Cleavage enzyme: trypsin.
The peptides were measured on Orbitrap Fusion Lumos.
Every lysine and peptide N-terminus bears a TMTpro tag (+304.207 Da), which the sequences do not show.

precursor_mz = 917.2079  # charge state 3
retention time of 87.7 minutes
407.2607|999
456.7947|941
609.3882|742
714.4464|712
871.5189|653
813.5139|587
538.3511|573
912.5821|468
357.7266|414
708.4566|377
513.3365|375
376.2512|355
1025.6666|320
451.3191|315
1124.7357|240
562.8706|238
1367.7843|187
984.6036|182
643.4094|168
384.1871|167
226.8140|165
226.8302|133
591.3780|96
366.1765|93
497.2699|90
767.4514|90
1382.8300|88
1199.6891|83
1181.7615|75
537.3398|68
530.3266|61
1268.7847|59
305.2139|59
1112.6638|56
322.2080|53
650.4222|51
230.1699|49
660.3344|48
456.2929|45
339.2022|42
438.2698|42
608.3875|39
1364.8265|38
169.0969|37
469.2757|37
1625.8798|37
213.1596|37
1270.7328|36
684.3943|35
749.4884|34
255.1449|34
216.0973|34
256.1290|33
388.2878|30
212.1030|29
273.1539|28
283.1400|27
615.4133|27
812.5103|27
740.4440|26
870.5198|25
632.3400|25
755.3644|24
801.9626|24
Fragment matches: {"int PA": 169.0969, "int NP": 212.1030, "int VL": 213.1596, "int SQ": 216.0973, "int PAS": 256.1290, "int NPA": 283.1400, "whole tag": 305.2139, "int PGLA": 339.2022, "b1": 376.2512, "int PASQ": 384.1871, "int PGLAV": 438.2698, "y1": 451.3191, "int PASQI": 497.2699, "b3": 530.3266, "int PGLAVV": 537.3398, "y2": 538.3511, "y3-H2O": 591.3780, "y3": 609.3882, "a4": 615.4133, "b4": 643.4094, "int PASQIY": 660.3344, "y10++": 684.3943, "y4": 708.4566, "b5": 714.4464, "b6": 813.5139, "y5": 871.5189, "b7": 912.5821, "y6": 984.6036, "b8": 1025.6666, "y7": 1112.6638, "b9": 1124.7357, "b10": 1181.7615, "y8": 1199.6891, "b11": 1268.7847, "y9": 1270.7328, "b12-H2O": 1364.8265, "y10": 1367.7843, "b12": 1382.8300, "y13": 1625.8798}
Candidates, best first:
* APGLAVVLVGSNPASQIYVASK	99%
Elemental formula: C113[13C]14H211N27[15N]4O35; Monoisotopic mass: 2748.6035 Da; Mass error: -0.6 ppm; Share of listed intensity explained: 65%; Bond coverage: 20 of 21; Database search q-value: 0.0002; Residues whose order the peaks leave open: P2-G3